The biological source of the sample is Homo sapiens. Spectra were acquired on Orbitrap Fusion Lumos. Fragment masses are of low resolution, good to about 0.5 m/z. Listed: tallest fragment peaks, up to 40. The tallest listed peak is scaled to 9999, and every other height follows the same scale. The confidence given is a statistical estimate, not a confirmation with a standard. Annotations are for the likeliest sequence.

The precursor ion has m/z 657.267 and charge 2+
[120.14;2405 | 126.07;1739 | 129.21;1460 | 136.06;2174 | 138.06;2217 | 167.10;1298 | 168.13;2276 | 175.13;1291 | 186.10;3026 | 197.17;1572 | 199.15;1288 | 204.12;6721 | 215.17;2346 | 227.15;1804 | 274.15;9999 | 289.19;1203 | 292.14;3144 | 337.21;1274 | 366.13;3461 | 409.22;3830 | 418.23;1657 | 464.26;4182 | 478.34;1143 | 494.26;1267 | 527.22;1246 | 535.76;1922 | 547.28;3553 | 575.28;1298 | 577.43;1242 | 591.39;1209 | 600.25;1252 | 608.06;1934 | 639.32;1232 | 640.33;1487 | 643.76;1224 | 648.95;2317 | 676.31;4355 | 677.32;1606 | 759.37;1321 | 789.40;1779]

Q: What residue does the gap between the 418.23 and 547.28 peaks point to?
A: For a gap of 129.05, the match is glutamate (E), with residue mass 129.04.

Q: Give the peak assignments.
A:
y1 +R	175.13
y2 +N	289.19
y3 +E	418.23
y4 +E	547.28
y5 +E	676.31
y6 +L	789.40
a2	215.17
y5 iso1	677.32

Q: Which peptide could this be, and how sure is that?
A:
- ELS(ph)DLEEENR (99%)

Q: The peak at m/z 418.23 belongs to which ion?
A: m/z 418.23 is y3: the last 3 residues (ENR), charge 1+.

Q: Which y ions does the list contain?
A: y1, y2, y3, y4, y5 and y6.

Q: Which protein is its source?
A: Cytospin-B (SPECC1, Q5M775), residues 239 to 248.